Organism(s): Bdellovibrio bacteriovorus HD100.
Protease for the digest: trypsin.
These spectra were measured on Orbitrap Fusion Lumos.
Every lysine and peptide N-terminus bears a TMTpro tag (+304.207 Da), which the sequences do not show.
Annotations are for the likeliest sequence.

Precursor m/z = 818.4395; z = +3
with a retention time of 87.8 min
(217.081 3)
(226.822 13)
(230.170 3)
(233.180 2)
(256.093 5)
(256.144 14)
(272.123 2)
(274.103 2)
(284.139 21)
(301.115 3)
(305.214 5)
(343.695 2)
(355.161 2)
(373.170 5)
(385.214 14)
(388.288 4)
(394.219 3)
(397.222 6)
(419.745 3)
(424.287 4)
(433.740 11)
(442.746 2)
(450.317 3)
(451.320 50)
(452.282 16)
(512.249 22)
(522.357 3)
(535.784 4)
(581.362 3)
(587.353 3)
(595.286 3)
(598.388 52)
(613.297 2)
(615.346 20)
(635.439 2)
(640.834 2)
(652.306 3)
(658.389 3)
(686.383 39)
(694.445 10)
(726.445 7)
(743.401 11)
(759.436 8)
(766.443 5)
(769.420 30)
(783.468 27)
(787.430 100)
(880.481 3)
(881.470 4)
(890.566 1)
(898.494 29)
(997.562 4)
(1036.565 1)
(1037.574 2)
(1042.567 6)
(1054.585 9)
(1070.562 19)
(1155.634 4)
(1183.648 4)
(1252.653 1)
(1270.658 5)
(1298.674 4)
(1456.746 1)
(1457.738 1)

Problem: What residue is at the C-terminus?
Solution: It is lysine (K).

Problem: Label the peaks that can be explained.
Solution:
  217.08 int(DT)
  256.09 int(DTG-H2O)
  256.14 int(PW-CO)
  272.12 int(GVD)
  274.10 int(DTG)
  284.14 int(PW)
  301.12 int(DGQ)
  305.21 tag ion
  373.17 int(DTGV)
  397.22 int(PWL)
  424.29 a1
  451.32 y1
  452.28 b1
  512.25 int(PWLD)
  581.36 y2-NH3
  587.35 a2
  598.39 y2
  613.30 int(PWLDT)
  615.35 b2
  658.39 a3
  686.38 b3
  726.45 y3
  759.44 a4
  766.44 y4-NH3
  769.42 b4-H2O
  783.47 y4
  787.43 b4
  880.48 y5-H2O
  881.47 y5-NH3
  898.49 y5
  997.56 y6
  1036.57 y7-H2O
  1037.57 y7-H2O iso1
  1042.57 a6
  1054.59 y7
  1070.56 b6
  1155.63 y8
  1183.65 b7
  1252.65 y9-H2O
  1270.66 y9
  1298.67 b8
  1456.75 b10
  1457.74 b10 iso1

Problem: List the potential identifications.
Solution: FYATPWLDTGVDGQFK [99%]

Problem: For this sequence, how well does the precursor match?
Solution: With a calculated m/z of 818.4381, the error comes to +1.7 ppm.